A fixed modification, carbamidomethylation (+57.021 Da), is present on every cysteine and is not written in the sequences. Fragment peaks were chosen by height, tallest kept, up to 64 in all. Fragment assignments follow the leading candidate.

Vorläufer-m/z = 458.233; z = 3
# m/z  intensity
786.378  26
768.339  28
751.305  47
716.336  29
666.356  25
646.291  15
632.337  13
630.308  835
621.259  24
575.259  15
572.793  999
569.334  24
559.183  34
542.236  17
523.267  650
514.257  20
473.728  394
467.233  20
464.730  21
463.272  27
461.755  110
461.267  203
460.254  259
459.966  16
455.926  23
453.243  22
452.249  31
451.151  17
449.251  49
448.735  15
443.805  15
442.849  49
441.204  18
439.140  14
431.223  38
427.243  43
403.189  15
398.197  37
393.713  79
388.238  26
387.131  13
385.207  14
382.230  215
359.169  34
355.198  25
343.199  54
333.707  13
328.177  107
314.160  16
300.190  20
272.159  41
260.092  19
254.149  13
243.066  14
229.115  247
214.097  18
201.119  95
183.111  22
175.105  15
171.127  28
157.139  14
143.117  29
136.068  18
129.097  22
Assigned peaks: 473.73 = y12(2+) | 523.27 = y13(2+) +V | 427.24 = b6 | 464.73 = y12-H2O(2+) | 514.26 = y13-H2O(2+)
Matches:
1) GGGVGVGGGGTGVGGGDR (confidence 0.60)
Observed mass: 1371.677 Da

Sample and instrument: The origin of the sample is Homo sapiens. Conditions of this sample: strain: HEK293T; material: cell lysate; method: QSTAR LC-MS/MS. The peptides come from proteins digested with trypsin.